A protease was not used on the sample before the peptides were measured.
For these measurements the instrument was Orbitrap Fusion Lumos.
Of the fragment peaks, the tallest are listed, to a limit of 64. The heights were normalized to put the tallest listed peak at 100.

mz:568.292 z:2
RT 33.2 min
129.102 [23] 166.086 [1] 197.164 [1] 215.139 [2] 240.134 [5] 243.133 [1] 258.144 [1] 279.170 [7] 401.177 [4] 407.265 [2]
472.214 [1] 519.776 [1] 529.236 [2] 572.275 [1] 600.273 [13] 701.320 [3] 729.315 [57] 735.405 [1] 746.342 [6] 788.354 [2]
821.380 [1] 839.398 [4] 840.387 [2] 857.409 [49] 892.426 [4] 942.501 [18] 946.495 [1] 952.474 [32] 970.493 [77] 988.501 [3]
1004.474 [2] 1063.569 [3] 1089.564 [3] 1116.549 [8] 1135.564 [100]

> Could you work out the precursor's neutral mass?
Computed: 1134.569 Da. Method: (m/z − 1.00728) × 2.

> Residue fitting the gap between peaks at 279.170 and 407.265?
Observed difference: 128.095. Matching residue: lysine (K). Residue mass: 128.095.

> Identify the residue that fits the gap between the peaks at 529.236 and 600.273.
A gap of 71.037 fits alanine (A), residue mass 71.037.

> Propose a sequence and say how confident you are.
REDAGAEKIF
Estimated confidence: 99%
Next best: none

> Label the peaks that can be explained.
166.086 y1 +F | 279.170 y2 +I | 407.265 y3 +K | 735.405 y7 | 401.177 b3 +RED | 472.214 b4 +A | 529.236 b5 +G | 600.273 b6 +A | 729.315 b7 +E | 857.409 b8 +K | 970.493 b9 +I | 839.398 b8-H2O | 840.387 b8-NH3 | 952.474 b9-H2O | 572.275 a6 | 701.320 a7 | 942.501 a9 | 240.134 int(EK-H2O) | 258.144 int(EK)

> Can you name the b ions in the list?
b3, b4, b5, b6, b7, b8 and b9.

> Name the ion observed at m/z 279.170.
The peak at m/z 279.170 is y2: the last 2 residues (IF), charge 1+.

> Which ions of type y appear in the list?
y1, y2, y3 and y7.

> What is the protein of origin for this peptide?
Protein unc-45 homolog A (UNC45A, Q9H3U1), residues 183 to 192.